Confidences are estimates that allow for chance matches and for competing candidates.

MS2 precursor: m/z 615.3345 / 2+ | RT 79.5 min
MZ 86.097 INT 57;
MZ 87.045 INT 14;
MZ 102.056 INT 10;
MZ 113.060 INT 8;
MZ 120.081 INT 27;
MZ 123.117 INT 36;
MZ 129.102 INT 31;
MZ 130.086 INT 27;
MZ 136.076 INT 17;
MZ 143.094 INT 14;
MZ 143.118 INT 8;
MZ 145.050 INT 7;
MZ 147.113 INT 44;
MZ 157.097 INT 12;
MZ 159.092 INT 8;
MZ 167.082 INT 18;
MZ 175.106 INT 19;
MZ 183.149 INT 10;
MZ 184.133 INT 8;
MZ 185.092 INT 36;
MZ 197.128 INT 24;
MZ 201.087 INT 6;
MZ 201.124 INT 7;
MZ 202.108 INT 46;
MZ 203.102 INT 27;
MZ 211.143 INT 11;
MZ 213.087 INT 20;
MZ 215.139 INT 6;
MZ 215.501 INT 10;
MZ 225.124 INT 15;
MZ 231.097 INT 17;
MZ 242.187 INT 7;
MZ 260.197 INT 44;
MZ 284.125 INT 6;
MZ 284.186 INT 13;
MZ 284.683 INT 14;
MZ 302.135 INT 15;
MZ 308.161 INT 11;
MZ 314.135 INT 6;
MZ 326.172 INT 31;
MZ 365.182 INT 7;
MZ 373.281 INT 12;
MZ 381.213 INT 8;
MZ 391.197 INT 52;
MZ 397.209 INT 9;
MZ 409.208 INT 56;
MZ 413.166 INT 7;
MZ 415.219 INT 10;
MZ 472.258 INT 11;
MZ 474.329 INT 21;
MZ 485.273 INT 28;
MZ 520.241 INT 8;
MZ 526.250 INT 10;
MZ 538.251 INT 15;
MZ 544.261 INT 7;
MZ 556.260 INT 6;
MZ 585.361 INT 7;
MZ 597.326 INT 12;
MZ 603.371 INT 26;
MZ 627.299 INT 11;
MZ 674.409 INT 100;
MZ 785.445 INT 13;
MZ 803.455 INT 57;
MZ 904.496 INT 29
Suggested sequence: [Gln->pyro-Glu]-QLTTEAETILK - confident
PTMs: cyclisation to pyroglutamate on the N-terminus | Chemical formula: C54H92N12O20 | Calculated mass: 1228.6551 Da | Precursor error: -0.5 ppm | Cleavages seen: 9 of 10 | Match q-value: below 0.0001 | From protein: ATP synthase subunit alpha, chloroplastic (atpA, D1J797) | Residues: 479-489 | Species: Ectocarpus siliculosus | Observed mass: 1228.654 Da
Fragment ions:
ion	m/z
imm(L/I)	86.097
imm(E)	102.056
y1-H2O	129.102
y1-NH3	130.086
y1	147.113
internal TT-CO	175.106
internal TT-H2O	185.092
a2	197.128
internal EA	201.087
internal TT	203.102
internal TE-H2O	213.087
internal LT	215.139
b2	225.124
internal TE	231.097
y2-H2O	242.187
y2	260.197
internal TEA-H2O	284.125
internal TEA	302.135
b3-H2O	308.161
b3	326.172
y3	373.281
b4-H2O	409.208
internal AETI	415.219
y4	474.329
b5-H2O	538.251
b5	556.260
y5-H2O	585.361
y5	603.371
b6	627.299
y6	674.409
y7-H2O	785.445
y7	803.455
y8	904.496

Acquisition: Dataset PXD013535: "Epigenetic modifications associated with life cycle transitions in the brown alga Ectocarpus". Derived from Ectocarpus siliculosus. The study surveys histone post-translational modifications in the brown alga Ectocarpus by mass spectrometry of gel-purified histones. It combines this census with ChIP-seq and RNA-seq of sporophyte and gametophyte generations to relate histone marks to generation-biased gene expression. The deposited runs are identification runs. Sample details: strain: Ec32; material: histones from isolated nuclei; extract: acid-extracted histones, SDS-PAGE gel band, protease digest. Peptides were generated by digestion with trypsin. Fragment spectra were generated by HCD and measured on Q Exactive HF-X.